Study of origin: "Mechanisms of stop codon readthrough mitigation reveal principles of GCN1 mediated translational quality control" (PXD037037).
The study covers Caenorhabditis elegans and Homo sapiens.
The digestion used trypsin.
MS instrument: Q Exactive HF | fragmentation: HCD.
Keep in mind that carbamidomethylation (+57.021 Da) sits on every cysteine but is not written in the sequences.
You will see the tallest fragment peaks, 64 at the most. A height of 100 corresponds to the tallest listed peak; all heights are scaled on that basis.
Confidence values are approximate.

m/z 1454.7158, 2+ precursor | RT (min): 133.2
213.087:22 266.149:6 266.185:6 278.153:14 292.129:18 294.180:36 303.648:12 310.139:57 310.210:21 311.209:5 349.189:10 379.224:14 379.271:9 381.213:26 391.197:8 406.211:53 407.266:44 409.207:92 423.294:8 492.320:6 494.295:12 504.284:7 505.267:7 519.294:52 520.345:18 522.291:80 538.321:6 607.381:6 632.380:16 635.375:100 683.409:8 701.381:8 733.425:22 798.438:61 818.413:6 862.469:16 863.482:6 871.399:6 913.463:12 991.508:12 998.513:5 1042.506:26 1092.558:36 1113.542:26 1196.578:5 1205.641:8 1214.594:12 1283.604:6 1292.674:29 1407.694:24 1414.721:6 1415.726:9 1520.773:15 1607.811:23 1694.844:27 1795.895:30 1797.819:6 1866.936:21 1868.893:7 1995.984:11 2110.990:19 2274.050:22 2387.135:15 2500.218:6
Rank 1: DPPVILYDEATSSLDSITEETILGAMK
Posterior probability: 0.99
PTMs: none
Theoretical neutral mass: 2907.4311 Da
Error: -4.8 ppm
Matched intensity: 91%
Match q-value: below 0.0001
From protein: Iron-sulfur clusters transporter ABCB7, mitochondrial (ABCB7, O75027)
Protein's organism: Homo sapiens
Residues the ladder does not order: D1-P2, M26-K27
Interpreted peaks: [(278.153, "y2"), (349.189, "y3"), (406.211, "y4"), (519.294, "y5"), (632.380, "y6"), (733.425, "y7"), (862.469, "y8"), (991.508, "y9"), (1092.558, "y10"), (1205.641, "y11"), (1292.674, "y12"), (1407.694, "y13"), (1520.773, "y14"), (1607.811, "y15"), (1694.844, "y16"), (1795.895, "y17"), (1866.936, "y18"), (1995.984, "y19"), (2110.990, "y20"), (2274.050, "y21"), (2387.135, "y22"), (2500.218, "y23"), (213.087, "b2"), (310.139, "b3"), (409.207, "b4"), (522.291, "b5"), (635.375, "b6"), (798.438, "b7"), (913.463, "b8"), (1042.506, "b9"), (1113.542, "b10"), (1214.594, "b11"), (292.129, "b3-H2O"), (391.197, "b4-H2O"), (504.284, "b5-H2O"), (1196.578, "b11-H2O"), (1283.604, "b12-H2O"), (381.213, "a4"), (494.295, "a5"), (607.381, "a6"), (294.180, "PPV internal"), (310.210, "PVI internal"), (407.266, "PPVI internal"), (423.294, "PVIL internal"), (505.267, "ILYD internal"), (520.345, "PPVIL internal"), (683.409, "PPVILY internal"), (701.381, "PVILYD internal")]